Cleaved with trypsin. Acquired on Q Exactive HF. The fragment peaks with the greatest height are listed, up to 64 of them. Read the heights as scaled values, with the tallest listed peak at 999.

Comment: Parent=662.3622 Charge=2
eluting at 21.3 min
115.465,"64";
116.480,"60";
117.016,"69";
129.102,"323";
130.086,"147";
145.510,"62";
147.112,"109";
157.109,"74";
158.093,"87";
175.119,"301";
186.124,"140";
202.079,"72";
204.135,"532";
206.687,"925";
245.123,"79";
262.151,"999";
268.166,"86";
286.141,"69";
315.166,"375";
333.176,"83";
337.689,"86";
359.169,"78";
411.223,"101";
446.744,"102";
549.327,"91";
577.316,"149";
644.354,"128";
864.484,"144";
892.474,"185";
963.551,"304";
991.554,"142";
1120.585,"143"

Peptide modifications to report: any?
Negative.

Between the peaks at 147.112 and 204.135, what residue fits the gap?
With a residue mass of 57.021, glycine (G) matches the gap of 57.023.

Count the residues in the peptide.
It has 12 residues.

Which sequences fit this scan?
RPHSVPFAVEGK
Probability correct: 0.99

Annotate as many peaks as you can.
204.14 -> y2 | 315.17 -> y3-H2O | 129.10 -> y1-H2O | 963.55 -> a9 | 892.47 -> b8 | 577.32 -> b5 | 130.09 -> y1-NH3 | 864.48 -> a8 | 1120.59 -> b10 | 991.55 -> b9 | 186.12 -> y2-H2O | 147.11 -> y1 | 446.74 -> b8^2 | 411.22 -> b7^2 | 549.33 -> a5 | 337.69 -> b6^2 | 333.18 -> y3 | 286.14 -> VEG internal